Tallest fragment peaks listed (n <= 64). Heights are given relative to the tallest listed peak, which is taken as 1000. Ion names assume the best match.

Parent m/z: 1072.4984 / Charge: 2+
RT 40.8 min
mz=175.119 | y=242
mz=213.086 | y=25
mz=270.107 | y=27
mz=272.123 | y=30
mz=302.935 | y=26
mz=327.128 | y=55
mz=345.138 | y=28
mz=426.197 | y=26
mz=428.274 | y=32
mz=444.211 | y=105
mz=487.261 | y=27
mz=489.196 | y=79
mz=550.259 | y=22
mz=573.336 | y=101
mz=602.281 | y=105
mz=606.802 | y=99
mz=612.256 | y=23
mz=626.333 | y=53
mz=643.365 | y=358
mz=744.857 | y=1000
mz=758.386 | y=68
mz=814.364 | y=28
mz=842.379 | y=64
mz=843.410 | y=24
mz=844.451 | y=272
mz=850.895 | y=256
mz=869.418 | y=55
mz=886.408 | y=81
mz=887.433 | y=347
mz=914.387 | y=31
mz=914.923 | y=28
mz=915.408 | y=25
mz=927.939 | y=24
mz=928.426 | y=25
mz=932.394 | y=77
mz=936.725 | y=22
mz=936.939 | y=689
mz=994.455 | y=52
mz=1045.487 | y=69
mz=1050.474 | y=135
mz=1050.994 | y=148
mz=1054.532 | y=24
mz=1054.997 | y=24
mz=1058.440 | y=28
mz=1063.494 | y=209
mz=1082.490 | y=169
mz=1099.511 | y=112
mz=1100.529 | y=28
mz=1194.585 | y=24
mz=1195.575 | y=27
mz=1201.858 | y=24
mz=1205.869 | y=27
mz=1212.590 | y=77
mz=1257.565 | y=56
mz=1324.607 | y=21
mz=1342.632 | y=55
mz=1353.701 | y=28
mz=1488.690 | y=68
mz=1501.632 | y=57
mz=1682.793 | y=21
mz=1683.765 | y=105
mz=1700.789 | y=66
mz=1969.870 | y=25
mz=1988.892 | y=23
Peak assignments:
* 175.119 = y1 +R
* 428.274 = y3 +PR
* 643.365 = y5 +NT
* 758.386 = y6 +D
* 887.433 = y7 +E
* 1099.511 = y9 +PD
* 550.259 = y9^2
* 1212.590 = y10 +L
* 606.802 = y10^2
* 1488.690 = y12 +FE
* 744.857 = y12^2
* 1700.789 = y14 +PD
* 850.895 = y14^2
* 886.408 = y15^2 +A
* 936.939 = y16^2 +T
* 994.455 = y17^2 +D
* 272.123 = b3 +VGD
* 444.211 = b5 +TA
* 932.394 = b9
* 1045.487 = b10 +L
* 1257.565 = b12 +PD
* 1501.632 = b14 +ED
* 1969.870 = b18
* 626.333 = y5-NH3
* 869.418 = y7-H2O
* 1082.490 = y9-NH3
* 1194.585 = y10-H2O
* 1195.575 = y10-NH3
* 1324.607 = y11-NH3
* 1682.793 = y14-H2O
* 1683.765 = y14-NH3
* 842.379 = y14-NH3^2
* 927.939 = y16-H2O^2
* 928.426 = y16-NH3^2
* 426.197 = b5-H2O
* 914.387 = b9-H2O
* 1063.494 = parent-H2O^2
* 213.086 = internal PD
* 345.138 = internal GDTA
* 489.196 = internal PDFE
* 602.281 = internal PDFEL
Top hit: VGDTAPDFELPDEDNTPRR, 0.99
Mods: none; Formula: C90H138N26O35; Share of listed intensity explained: 81%; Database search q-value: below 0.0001; From protein: thioredoxin-dependent peroxiredoxin (bcp, Q0RHE5); Residues: 16-34; Observed mass: 2142.982 Da; Order not fixed by the main ion series: V1-G2, P6-D7, F8-E9, P11-D12, N15-T16, P17-R18

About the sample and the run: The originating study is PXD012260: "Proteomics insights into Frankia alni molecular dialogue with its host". The sample under study is from Frankia alni ACN14a. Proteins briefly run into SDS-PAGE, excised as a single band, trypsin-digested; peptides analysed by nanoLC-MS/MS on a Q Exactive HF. Sample conditions: strain: ACN14a. Protease used: trypsin.